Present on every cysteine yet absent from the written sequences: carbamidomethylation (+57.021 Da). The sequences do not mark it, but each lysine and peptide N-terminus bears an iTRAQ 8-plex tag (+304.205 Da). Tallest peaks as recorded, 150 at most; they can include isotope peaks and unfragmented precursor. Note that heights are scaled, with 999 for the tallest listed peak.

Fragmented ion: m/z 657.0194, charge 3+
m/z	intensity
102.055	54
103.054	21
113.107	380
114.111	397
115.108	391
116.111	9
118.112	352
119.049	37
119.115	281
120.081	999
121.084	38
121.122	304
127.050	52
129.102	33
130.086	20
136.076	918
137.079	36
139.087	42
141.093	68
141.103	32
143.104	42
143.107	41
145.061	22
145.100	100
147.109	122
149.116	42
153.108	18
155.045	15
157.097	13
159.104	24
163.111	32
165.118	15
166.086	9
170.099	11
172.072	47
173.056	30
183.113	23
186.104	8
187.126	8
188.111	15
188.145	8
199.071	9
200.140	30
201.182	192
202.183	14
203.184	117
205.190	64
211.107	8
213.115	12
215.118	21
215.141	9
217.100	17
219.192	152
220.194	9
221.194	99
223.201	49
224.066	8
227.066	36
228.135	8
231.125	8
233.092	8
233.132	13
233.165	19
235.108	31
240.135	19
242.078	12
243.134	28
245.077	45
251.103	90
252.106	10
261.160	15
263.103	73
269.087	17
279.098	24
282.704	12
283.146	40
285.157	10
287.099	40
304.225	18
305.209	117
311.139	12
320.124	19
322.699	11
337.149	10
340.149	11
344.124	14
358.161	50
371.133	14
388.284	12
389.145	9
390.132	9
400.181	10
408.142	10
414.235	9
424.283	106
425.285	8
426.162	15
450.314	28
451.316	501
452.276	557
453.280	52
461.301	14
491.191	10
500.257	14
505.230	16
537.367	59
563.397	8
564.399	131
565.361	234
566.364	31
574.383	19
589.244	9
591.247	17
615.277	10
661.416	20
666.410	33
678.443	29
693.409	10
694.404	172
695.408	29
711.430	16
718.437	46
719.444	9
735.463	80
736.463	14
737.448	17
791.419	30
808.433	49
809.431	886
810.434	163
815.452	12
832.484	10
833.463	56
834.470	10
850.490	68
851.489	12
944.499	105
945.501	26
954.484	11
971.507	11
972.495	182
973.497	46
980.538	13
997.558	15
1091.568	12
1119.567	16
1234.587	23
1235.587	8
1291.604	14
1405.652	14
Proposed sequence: FLEDYFDGNLK (confidence 0.99)
Modifications: only the fixed ones; Calculated mass: 1968.0454 Da; Precursor error: -4.6 ppm; Matched intensity: 71%; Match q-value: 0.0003; Observed mass: 1968.036 Da; Residues whose order the peaks leave open: none
Labelled peaks: 102.055 (immonium E); 113.107 (reporter ion); 114.111 (reporter ion); 115.108 (reporter ion); 116.111 (reporter ion); 118.112 (reporter ion); 119.115 (reporter ion); 121.122 (reporter ion); 136.076 (immonium Y); 137.079 (immonium Y iso1); 145.061 (internal DG-CO); 172.072 (internal GN); 173.056 (internal DG); 200.140 (internal NL-CO); 227.066 (internal ED-H2O); 228.135 (internal NL); 235.108 (internal FD-CO); 243.134 (internal LE); 245.077 (internal ED); 251.103 (internal DY-CO); 252.106 (internal DY-CO iso1); 263.103 (internal FD); 279.098 (internal DY); 282.704 (y_2++); 285.157 (internal GNL); 287.099 (internal DGN); 305.209 (intact tag); 311.139 (internal YF); 320.124 (internal FDG); 340.149 (internal LED-H2O); 358.161 (internal LED); 400.181 (internal DGNL); 424.283 (a_1+); 425.285 (a_1+ iso1); 426.162 (internal DYF); 451.316 (y_1+); 452.276 (b_1+); 453.280 (b_1+ iso1); 537.367 (a_2+); 564.399 (y_2+); 565.361 (b_2+); 566.364 (b_2+ iso1); 661.416 (y_3-NH3+); 666.410 (a_3+); 678.443 (y_3+); 694.404 (b_3+); 695.408 (b_3+ iso1); 718.437 (y_4-NH3+); 719.444 (y_4-NH3+ iso1); 735.463 (y_4+); 736.463 (y_4+ iso1); 791.419 (b_4-H2O+); 809.431 (b_4+); 810.434 (b_4+ iso1); 832.484 (y_5-H2O+); 833.463 (y_5-NH3+); 834.470 (y_5-NH3+ iso1); 850.490 (y_5+); 851.489 (y_5+ iso1); 944.499 (a_5+); 945.501 (a_5+ iso1); 954.484 (b_5-H2O+); 972.495 (b_5+); 973.497 (b_5+ iso1); 980.538 (y_6-NH3+); 997.558 (y_6+); 1091.568 (a_6+); 1119.567 (b_6+); 1234.587 (b_7+); 1235.587 (b_7+ iso1); 1291.604 (b_8+); 1405.652 (b_9+)

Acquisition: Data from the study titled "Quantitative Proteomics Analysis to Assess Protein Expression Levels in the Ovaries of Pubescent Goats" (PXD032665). In terms of species, the sample is from Capra hircus. The sample: strain: Anhui white goat; material: ovary; itraq mix: prepubertal and pubertal ovaries. Protease for the digest: trypsin. Note that the instrument was Q Exactive HF.